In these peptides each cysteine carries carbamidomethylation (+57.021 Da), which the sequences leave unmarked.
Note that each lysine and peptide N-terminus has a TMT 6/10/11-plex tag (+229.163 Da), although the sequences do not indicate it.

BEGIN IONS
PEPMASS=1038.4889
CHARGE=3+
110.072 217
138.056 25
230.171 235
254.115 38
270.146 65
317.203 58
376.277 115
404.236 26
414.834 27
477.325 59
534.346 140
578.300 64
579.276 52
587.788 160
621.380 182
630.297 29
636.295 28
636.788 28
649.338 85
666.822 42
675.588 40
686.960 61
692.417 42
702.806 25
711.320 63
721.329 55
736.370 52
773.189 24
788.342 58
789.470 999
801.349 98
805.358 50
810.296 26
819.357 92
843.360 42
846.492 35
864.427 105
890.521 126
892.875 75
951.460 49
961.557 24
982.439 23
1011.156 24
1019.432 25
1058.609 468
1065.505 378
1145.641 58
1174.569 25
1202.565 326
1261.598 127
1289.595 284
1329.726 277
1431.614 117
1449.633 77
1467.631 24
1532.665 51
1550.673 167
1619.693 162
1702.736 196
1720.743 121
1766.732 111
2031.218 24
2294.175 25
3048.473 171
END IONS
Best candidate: SSSSASQSNHSCTSM(+15.99)PSSPATPASGTK, confident
Mods: oxidation on M15
Theoretical neutral mass: 3112.4443 Da
Explained intensity: 80%
Cleavages seen: 24 of 26
Protein: Microtubule-actin cross-linking factor 1, isoforms 6/7 (MACF1, O94854)
Species: Homo sapiens
Order taken from the database: P16-S17
Fragment annotation: 789.470: y6+, 1058.609: y9+, 1065.505: b9+, 1202.565: b10+, 1289.595: b11+, 1329.726: y12+, 230.171: cleaved tag, 110.072: imm. H, 621.380: y4+, 1550.673: b13+, 1619.693: b14-H2O+, 534.346: y3+, 1261.598: a11+, 890.521: y7+, 1720.743: b15-CH4SO+, 1431.614: b12-H2O+, 376.277: y1+, 1766.732: b15-H2O+, 864.427: b7+, 819.357: b14++, 649.338: b5+, 1449.633: b12+, 892.875: b15++, 270.146: PAT internal, 578.300: b4+, 477.325: y2+, 1145.641: y10+, 317.203: b1+, 736.370: b6+, 1532.665: b13-H2O+, 951.460: b8+, 692.417: y5+, 636.295: b11-H2O++, 636.788: b11-NH3++, 404.236: b2+, 1019.432: b18-H2O++, 1174.569: a10+, 961.557: y8+

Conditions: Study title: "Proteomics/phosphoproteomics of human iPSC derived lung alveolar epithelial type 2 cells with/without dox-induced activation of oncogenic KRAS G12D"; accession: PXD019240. Taxon: Homo sapiens. Sample details: strain: iPSC line with NKX2-1 GFP and SFTPC tdTomato reporters; material: iPSC-derived alveolar epithelial type 2 cells; genotype: doxycycline-inducible KRAS G12D in AAVS1; extract: whole proteome; tmt mix: doxycycline vs vehicle. The peptides result from digestion with trypsin. The mass spectrometer used for acquisition was Q Exactive HF-X. Multiply charged fragments may be listed at their singly charged m/z, since the data were charge-deconvoluted.